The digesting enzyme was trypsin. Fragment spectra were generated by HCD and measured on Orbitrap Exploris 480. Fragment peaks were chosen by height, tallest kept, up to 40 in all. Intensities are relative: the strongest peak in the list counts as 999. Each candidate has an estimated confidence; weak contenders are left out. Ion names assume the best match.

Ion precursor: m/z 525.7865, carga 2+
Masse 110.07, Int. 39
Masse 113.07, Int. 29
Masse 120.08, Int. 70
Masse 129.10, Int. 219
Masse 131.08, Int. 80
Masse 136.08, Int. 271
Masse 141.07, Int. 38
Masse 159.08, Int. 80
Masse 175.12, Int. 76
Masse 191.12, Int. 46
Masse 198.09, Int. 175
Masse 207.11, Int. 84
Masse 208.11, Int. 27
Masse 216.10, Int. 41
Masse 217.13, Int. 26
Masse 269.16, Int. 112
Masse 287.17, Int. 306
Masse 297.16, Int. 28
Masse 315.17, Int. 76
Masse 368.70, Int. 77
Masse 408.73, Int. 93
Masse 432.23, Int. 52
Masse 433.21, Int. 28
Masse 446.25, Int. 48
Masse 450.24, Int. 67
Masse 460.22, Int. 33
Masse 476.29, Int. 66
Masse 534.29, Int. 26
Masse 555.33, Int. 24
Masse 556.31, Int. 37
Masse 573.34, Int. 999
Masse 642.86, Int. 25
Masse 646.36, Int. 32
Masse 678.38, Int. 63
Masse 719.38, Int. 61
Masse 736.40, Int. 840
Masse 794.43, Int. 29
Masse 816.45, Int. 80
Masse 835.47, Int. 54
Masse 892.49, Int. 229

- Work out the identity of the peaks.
  131.08  a_2
136.08  imm. Y
141.07  b_2-H2O
159.08  b_2
175.12  y_1
198.09  b_3-H2O
216.10  b_3
287.17  y_5++
297.16  b_4-H2O
315.17  b_4
368.70  y_6++
460.22  b_5-H2O
476.29  y_4
555.33  y_5-H2O
556.31  y_5-NH3
573.34  y_5
719.38  y_6-NH3
736.40  y_6
835.47  y_7
892.49  y_8

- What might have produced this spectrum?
  GTGVYPSTIR - 0.99

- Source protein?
  Conserved hypothetical archaeal protein (MMP0629, Q6LZJ8, Methanococcus maripaludis), residues 46 to 55.

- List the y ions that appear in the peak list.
  y1, y4, y5, y6, y7 and y8.

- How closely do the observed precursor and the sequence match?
  Using the theoretical m/z of 525.7826, one obtains an error of +7.5 ppm.

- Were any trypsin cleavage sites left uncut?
  Zero.